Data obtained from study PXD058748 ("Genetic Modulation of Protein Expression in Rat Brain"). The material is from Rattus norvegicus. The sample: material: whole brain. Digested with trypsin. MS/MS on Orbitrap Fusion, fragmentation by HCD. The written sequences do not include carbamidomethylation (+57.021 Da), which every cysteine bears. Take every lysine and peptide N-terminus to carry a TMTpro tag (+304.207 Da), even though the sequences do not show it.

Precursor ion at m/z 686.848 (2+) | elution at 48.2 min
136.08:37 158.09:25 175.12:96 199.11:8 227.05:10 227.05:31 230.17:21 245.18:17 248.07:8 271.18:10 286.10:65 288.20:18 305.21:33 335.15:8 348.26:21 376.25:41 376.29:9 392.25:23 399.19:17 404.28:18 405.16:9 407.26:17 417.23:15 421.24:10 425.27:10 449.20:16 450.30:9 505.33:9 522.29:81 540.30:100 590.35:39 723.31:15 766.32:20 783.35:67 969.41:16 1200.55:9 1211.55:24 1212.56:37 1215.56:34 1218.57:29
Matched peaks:
136.08: imm(Y)
158.09: y1-NH3
175.12: y1
305.21: cleaved tag
335.15: y2
376.29: a1
404.28: b1
405.16: y3-NH3
449.20: PTYS internal
590.35: b3
766.32: y6-NH3
783.35: y6
969.41: y8
Candidate: VGEPTYSCR [98%]
Matched intensity: 36% | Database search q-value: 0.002 | Protein: E3 ubiquitin-protein ligase (Ubr2, D5MTH0) | Location: 105-113 | Species: Rattus norvegicus | Neutral mass: 1371.681 Da